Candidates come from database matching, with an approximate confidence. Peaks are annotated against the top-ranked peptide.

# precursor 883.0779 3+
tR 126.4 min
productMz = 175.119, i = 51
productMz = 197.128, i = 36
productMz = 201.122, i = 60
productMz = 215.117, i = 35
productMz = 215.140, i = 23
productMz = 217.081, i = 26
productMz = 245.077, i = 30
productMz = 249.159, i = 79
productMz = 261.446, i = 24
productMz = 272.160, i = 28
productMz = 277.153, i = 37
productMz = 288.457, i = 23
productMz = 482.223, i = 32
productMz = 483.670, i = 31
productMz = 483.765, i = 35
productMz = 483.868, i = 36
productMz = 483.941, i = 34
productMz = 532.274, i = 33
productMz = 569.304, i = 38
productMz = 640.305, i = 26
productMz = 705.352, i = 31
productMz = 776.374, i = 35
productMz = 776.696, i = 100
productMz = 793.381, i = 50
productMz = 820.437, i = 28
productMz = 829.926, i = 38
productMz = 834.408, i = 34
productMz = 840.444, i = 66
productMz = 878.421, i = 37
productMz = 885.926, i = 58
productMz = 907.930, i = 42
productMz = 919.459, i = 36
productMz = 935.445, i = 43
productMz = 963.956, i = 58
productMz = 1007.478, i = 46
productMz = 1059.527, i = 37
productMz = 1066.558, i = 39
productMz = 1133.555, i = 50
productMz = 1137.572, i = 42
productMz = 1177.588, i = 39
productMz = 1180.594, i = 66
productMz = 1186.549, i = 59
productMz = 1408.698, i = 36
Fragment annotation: {"y1 +R": 175.119, "y8^2": 532.274, "y12^2": 793.381, "y15^2 +LNN": 963.956, "b2 +IY": 277.153, "b6": 834.408, "a2": 249.159}
Suggested sequence: IYEEWLNNPYFDETTK[+58.0055]EELR
Confidence in the match: very weak, 35%

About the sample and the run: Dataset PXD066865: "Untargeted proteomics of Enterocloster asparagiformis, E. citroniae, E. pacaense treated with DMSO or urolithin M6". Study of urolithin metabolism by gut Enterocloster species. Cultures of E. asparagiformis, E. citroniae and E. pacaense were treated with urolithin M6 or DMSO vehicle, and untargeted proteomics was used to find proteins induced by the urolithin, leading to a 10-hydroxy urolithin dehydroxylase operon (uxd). Conditions of this sample: material: cell lysate; treatment: vehicle (DMSO); time: 4 h. Proteins were cut into peptides with trypsin. For these measurements the instrument was Orbitrap Fusion.